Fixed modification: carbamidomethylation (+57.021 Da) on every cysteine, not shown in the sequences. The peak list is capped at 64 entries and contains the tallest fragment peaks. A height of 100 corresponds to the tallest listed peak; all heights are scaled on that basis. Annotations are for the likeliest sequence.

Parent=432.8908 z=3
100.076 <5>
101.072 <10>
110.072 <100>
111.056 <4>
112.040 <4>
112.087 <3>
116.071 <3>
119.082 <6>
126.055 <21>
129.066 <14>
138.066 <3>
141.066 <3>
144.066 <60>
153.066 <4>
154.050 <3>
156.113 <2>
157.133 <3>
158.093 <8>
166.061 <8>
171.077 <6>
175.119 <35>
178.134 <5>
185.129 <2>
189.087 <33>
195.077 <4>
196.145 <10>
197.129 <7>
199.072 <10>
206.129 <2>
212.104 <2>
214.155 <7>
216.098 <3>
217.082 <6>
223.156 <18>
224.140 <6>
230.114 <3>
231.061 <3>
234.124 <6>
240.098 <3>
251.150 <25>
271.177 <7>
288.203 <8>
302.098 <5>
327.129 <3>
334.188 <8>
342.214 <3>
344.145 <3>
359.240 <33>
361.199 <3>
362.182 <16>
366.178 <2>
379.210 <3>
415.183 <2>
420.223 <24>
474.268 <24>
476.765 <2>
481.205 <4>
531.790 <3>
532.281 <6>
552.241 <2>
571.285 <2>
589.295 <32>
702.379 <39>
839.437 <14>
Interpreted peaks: y1 +R = 175.119, y2 +L = 288.203, y3 +A = 359.240, y4 +D = 474.268, y5 +D = 589.295, y6 +L = 702.379, y7 +H = 839.437, y7++ = 420.223, y8++ +L = 476.765, b2 +DT = 217.082, y1-NH3 = 158.093, y2-NH3 = 271.177, y3-NH3 = 342.214, y5-H2O = 571.285, y9-H2O++ = 531.790, y9-NH3++ = 532.281, b2-H2O = 199.072, b3-H2O = 327.129, a2 = 189.087, internal-AL-CO = 157.133, internal-AL = 185.129, internal-TQ-H2O = 212.104, internal-LH-CO = 223.156, internal-TQ = 230.114, internal-DD = 231.061, internal-LH = 251.150, internal-DDA = 302.098, internal-LDD = 344.145, internal-HLD = 366.178, internal-QLH = 379.210, internal-LDDA = 415.183, internal-HLDD = 481.205, imm(Q) = 101.072, imm(H) = 110.072, imm(R-NH3) = 112.087
Likeliest peptide: DTQLHLDDALR - 99%
PTMs: none
Elemental formula: C54H89N17O20
Theoretical neutral mass: 1295.6470 Da
Bond coverage: 9 of 10
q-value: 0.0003
Order not fixed by the main ion series: D1-T2

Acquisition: The sample was sourced from Mus musculus. Sample details: material: plantaris tendon; genotype: wild type; treatment: mechanical overload; time: 14 days overload; extract: 4 M guanidine-HCl soluble fraction. Protein digestion was performed with trypsin. The mass spectrometer was Q Exactive.